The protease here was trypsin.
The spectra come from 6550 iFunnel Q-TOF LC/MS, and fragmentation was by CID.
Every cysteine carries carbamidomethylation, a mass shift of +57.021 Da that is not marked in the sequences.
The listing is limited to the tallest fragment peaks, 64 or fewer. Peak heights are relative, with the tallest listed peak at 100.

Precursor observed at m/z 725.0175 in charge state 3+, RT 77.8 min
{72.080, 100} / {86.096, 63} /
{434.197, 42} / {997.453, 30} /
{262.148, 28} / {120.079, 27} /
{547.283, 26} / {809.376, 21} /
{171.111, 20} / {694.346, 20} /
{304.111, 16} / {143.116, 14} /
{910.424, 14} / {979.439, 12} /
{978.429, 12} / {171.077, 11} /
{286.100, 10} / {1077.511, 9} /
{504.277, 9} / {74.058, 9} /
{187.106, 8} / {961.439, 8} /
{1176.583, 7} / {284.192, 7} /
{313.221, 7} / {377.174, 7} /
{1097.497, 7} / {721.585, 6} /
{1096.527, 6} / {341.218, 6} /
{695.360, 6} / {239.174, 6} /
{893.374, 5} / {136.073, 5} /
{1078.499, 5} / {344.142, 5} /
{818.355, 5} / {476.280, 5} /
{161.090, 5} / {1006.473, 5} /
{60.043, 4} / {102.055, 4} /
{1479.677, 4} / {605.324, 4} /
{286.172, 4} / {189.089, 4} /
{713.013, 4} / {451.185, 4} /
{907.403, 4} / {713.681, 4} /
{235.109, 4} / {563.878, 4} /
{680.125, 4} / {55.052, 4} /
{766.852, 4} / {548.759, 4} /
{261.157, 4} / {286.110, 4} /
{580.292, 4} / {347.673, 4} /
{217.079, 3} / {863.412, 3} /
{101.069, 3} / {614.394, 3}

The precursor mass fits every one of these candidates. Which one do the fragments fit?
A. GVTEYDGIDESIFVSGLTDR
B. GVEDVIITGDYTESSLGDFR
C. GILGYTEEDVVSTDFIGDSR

C, GILGYTEEDVVSTDFIGDSR.

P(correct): 99%
Fragment annotation: y2 262.148, y3 377.174, y3(2+) 189.089, y4 434.197, y5 547.283, y6 694.346, y6(2+) 347.673, y7 809.376, y8 910.424, y9 997.453, y10 1096.527, y10(2+) 548.759, b2 171.111, b3 284.192, b4 341.218, b5 504.277, b6 605.324, b8 863.412, b9 978.429, b10 1077.511, b11 1176.583, b14 1479.677, y9-H2O 979.439, y10-H2O 1078.499, a2 143.116, a4 313.221, a5 476.280, internal-VS 187.106, internal-TD 217.079, internal-FI 261.157, internal-STD-H2O 286.100, internal-STD 304.111, internal-EDV 344.142, Imm-S 60.043, Imm-V 72.080, Imm-T 74.058, Imm-L/I 86.096, Imm-E 102.055, Imm-F 120.079, Imm-Y 136.073